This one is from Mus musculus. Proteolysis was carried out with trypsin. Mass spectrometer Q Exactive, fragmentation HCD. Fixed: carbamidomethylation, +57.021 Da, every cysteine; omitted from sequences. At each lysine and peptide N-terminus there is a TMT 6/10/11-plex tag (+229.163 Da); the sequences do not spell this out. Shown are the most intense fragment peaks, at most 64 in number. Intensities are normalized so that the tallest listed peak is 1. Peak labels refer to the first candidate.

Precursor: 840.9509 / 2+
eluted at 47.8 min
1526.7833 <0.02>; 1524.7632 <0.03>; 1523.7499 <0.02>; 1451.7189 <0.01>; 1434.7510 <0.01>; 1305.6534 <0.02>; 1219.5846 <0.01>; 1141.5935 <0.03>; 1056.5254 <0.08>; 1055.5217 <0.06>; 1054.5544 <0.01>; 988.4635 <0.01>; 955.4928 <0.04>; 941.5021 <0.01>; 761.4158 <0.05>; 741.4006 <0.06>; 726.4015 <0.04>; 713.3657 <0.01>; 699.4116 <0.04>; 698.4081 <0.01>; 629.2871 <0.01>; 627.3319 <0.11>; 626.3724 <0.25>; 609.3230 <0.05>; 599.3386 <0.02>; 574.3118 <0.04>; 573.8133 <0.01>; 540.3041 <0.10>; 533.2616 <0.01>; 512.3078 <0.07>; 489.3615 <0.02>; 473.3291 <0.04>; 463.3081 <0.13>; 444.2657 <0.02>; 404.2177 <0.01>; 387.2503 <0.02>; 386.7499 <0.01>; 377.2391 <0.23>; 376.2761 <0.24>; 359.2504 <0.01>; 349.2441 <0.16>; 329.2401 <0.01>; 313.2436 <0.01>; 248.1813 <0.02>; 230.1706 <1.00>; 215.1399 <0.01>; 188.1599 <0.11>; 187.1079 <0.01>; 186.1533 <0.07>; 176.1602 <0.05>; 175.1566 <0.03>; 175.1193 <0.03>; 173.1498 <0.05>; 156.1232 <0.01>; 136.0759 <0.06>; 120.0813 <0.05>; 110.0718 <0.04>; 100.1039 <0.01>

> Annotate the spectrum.
120.0813 immonium F | 136.0759 immonium Y | 187.1079 int SV | 230.1706 tag ion | 349.2441 a_1 | 359.2504 y_1-NH3 | 376.2761 y_1 | 377.2391 b_1 | 463.3081 y_2 | 512.3078 a_2 | 540.3041 b_2 | 599.3386 a_3 | 609.3230 b_3-H2O | 626.3724 y_3 | 627.3319 b_3 | 698.4081 a_4 | 726.4015 b_4 | 741.4006 y_4 | 955.4928 y_6 | 1054.5544 y_7 | 1055.5217 b_7 | 1141.5935 y_8

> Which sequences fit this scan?
FYSVN(+0.98)VDYSK (90%)

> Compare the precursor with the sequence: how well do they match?
Computed m/z 840.9479, giving +3.6 ppm error.

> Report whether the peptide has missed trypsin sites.
The peptide contains none.

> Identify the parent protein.
Cytochrome c oxidase subunit NDUFA4 (Ndufa4, Q62425), residues 65 to 74.